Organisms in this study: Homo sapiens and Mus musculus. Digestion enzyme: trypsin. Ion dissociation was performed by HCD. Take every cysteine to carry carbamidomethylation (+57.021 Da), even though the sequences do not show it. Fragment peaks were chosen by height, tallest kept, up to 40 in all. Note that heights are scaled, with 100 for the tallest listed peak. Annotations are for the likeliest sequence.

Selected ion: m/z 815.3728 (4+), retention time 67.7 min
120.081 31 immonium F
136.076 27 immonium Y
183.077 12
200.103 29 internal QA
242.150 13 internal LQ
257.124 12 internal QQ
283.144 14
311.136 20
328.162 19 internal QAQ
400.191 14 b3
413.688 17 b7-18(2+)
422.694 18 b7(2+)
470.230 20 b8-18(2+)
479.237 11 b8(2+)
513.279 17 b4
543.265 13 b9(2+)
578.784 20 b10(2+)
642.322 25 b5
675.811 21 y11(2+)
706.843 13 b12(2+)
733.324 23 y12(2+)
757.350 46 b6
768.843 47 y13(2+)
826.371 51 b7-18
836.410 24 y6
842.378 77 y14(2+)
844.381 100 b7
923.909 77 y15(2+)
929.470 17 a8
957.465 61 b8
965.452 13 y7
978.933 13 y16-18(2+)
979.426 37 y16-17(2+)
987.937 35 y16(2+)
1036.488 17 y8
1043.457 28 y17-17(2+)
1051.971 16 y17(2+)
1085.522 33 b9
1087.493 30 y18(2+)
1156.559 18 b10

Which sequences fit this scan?
RQDLEDSLQAQQYFADANEAESWMREK
Posterior probability: 99%

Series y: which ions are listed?
y6, y7, y8, y11, y12, y13, y14, y15, y16, y17 and y18.

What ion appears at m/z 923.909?
The peak at m/z 923.909 is y15(2+): the last 15 residues (YFADANEAESWMREK), charge 2+.

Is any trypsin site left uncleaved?
No cut occurred after R1 and R25, so the count is 2.